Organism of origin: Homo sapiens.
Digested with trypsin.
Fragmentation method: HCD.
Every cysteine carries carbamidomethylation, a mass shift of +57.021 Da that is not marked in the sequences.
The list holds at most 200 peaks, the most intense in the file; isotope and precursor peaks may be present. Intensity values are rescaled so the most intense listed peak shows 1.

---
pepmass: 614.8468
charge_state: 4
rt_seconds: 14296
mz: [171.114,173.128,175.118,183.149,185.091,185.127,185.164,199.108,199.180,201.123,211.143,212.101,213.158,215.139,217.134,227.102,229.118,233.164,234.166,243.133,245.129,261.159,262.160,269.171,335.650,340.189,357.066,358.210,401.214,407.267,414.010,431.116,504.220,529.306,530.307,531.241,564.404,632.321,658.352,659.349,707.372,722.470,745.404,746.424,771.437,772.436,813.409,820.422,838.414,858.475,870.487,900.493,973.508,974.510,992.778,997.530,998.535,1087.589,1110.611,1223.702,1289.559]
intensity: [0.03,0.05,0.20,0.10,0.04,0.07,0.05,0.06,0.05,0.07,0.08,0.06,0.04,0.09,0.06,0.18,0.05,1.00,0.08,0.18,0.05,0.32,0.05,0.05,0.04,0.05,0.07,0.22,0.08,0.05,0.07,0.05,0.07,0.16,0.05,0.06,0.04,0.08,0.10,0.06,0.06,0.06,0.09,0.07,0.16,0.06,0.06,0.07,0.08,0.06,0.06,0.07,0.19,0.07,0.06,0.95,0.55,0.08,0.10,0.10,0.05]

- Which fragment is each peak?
  175.118 (y_1+ +R), 401.214 (y_3+ +PE), 529.306 (y_4+ +K), 658.352 (y_5+ +Q(deam)), 771.437 (y_6+ +I), 900.493 (y_7+ +E), 997.530 (y_8+ +P), 1110.611 (y_9+ +L), 1223.702 (y_10+ +I), 261.159 (b_2+ +FL), 233.164 (a_2+), 183.149 (LP-CO internal), 185.164 (VI-CO internal), 199.108 (PE-CO internal), 201.123 (EV-CO internal), 211.143 (LP internal), 213.158 (VI internal), 215.139 (LE-CO internal), 217.134 (PF-CO internal), 227.102 (PE internal), 229.118 (EV internal), 243.133 (LE internal), 245.129 (PF internal), 340.189 (LPE internal), 234.166 (a_2+ iso1), 262.160 (b_2+ iso1), 530.307 (y_4+ iso1), 772.436 (y_6+ iso1), 998.535 (y_8+ iso1)

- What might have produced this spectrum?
  FLEVIKPFCVILPEIQ(deam)KPER
Probability: 0.99

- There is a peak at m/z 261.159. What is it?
  m/z 261.159 corresponds to b_2+, i.e. the first 2 residues (FL), charge 1+.

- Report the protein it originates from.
  Protein transport protein Sec61 subunit alpha isoform 1 (SEC61A1, P61619), residues 5 to 24.

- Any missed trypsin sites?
  Count: 0.